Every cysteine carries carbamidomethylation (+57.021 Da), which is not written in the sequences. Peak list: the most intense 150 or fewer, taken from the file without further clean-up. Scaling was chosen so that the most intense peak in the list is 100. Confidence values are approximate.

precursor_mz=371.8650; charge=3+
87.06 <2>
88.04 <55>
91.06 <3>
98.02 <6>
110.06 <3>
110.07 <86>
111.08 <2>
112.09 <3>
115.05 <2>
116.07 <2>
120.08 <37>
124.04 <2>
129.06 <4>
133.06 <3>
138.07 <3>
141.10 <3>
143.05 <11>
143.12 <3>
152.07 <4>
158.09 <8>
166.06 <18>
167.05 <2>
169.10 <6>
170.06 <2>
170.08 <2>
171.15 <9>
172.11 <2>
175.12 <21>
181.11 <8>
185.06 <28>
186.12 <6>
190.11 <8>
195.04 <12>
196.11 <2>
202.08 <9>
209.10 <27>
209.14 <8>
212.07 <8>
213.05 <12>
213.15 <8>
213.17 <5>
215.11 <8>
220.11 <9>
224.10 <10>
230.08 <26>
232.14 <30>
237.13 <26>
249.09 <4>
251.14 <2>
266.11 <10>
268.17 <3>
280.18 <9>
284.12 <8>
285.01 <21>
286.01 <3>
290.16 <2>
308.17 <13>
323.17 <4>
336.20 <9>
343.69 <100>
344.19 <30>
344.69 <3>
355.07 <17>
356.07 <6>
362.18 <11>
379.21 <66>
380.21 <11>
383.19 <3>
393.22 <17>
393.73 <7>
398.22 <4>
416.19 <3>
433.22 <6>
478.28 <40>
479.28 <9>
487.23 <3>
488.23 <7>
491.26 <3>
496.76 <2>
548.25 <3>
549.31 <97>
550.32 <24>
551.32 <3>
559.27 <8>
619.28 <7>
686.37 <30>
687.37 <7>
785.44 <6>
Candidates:
1. DNVVHAVFGR, confident, 99%
Modified residues: none | Precursor mass error: +0.4 ppm | Bonds covered: 8 of 9 | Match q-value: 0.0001 | Protein: Vitellogenin domain-containing protein (DPMN_192633, A0A9D4BFA6) | Position in protein: 1489-1498 | Neutral mass: 1112.573 Da | Residues the ladder does not order: D1-N2
Interpreted peaks: 87.06 (immonium N) | 88.04 (a1) | 110.07 (immonium H) | 111.08 (immonium H M+1) | 112.09 (immonium R-NH3) | 120.08 (immonium F) | 158.09 (y1-NH3) | 175.12 (y1) | 181.11 (internal-HA-CO) | 190.11 (y3++) | 202.08 (a2) | 209.10 (internal-HA) | 209.14 (internal-VH-CO) | 212.07 (b2-H2O) | 213.05 (b2-NH3) | 215.11 (y2-NH3) | 230.08 (b2) | 232.14 (y2) | 237.13 (internal-VH) | 308.17 (internal-VHA) | 336.20 (internal-VVH) | 343.69 (y6++) | 344.19 (y6++ M+1) | 344.69 (y6++ M+2) | 362.18 (y3-NH3) | 379.21 (y3) | 380.21 (y3 M+1) | 393.22 (y7++) | 393.73 (y7++ M+1) | 478.28 (y4) | 479.28 (y4 M+1) | 491.26 (y9-NH3++) | 548.25 (b5-NH3) | 549.31 (y5) | 550.32 (y5 M+1) | 551.32 (y5 M+2) | 619.28 (b6-NH3) | 686.37 (y6) | 687.37 (y6 M+1) | 785.44 (y7)

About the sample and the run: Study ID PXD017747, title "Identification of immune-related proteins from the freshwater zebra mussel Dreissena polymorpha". Organism: Dreissena polymorpha. Proteins were subjected to digestion with trypsin. Acquisition was done on Q Exactive HF.